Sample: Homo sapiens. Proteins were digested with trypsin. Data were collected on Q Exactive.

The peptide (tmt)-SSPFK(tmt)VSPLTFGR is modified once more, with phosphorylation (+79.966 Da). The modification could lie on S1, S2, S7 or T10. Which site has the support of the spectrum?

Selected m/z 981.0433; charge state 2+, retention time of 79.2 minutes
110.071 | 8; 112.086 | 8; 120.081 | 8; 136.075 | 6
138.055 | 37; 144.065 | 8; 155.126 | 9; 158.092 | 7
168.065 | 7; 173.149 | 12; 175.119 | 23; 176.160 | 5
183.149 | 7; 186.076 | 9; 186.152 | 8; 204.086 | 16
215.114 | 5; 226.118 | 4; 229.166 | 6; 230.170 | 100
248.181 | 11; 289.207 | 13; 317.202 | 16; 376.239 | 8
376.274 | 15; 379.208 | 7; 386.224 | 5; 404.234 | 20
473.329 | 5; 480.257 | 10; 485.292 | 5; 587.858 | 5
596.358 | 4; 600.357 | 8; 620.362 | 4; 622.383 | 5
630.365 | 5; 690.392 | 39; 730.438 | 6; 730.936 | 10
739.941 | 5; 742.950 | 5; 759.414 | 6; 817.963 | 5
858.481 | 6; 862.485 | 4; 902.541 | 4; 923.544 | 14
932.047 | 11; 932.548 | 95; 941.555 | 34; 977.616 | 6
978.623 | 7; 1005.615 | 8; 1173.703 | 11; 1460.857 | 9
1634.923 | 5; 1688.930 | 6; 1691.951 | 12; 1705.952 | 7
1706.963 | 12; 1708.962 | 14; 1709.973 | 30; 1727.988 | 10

(tmt)-SSPFK(tmt)VS(ph)PLTFGR, with S7 as the site. The signal assigned to y4 at 480.257 and y6 at 690.392 is compatible with S7 and not with T10. The ion evidence from b2 at 404.234 and b5 at 1005.615 matches a modified S7 and not a modification on S2. Supporting ion data: b1 at 317.202, b2 at 404.234 and b5 at 1005.615. Fit: S7, not S1.

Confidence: 90%
Fragment annotation: 112.09 = Imm-R-NH3; 120.08 = Imm-F; 158.09 = y1-NH3; 175.12 = y1; 215.11 = y2-NH3; 230.17 = whole tag; 289.21 = a1; 317.20 = b1; 376.24 = a2; 379.21 = y3; 386.22 = b2-H2O; 404.23 = b2; 480.26 = y4; 690.39 = y6; 730.44 = y11-H3PO4++; 730.94 = y11-H3PO4++ iso1; 742.95 = b10-H3PO4++; 759.41 = y7-H3PO4; 858.48 = y8-H3PO4; 932.05 = precursor-H3PO4++; 977.62 = a5; 1005.62 = b5; 1173.70 = b7-H3PO4